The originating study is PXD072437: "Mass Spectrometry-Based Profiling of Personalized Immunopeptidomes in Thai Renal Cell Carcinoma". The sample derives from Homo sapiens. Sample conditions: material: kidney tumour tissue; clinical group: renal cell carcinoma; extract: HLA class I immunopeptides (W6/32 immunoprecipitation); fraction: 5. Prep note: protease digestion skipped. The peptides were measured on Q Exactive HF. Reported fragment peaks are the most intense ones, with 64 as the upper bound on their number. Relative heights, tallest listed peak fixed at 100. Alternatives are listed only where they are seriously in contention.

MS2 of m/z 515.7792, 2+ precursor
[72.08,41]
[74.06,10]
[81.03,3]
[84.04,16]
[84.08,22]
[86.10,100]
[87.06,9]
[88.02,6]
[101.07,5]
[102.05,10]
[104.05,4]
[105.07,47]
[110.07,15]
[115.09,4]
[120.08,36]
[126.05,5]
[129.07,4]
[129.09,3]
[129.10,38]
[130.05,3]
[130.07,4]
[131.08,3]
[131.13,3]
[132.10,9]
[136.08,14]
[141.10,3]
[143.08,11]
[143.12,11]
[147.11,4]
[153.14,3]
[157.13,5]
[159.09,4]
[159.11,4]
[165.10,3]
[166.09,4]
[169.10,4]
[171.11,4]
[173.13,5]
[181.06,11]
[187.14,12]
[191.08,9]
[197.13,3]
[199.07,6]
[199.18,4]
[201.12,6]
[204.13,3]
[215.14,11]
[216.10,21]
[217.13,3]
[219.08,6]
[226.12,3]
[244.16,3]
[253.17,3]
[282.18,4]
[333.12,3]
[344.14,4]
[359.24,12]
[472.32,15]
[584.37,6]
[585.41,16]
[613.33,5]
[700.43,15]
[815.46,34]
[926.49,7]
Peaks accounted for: 84.04 [immonium Q-NH3] | 86.10 [immonium L/I] | 101.07 [immonium Q] | 132.10 [y1] | 199.07 [b2-NH3] | 216.10 [b2] | 344.14 [internal-DDL] | 359.24 [y3] | 472.32 [y4] | 585.41 [y5] | 700.43 [y6] | 815.46 [y7] | 926.49 [y8-NH3]
What it could be: {"SQDDLIRAI": 0.99}
Chemical formula: C43H75N13O16; Precursor error: -1.6 ppm; Backbone bonds with an ion: 6 of 8; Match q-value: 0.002; Species: Homo sapiens; Observed mass: 1029.544 Da; Residues the ladder does not order: S1-Q2, R7-A8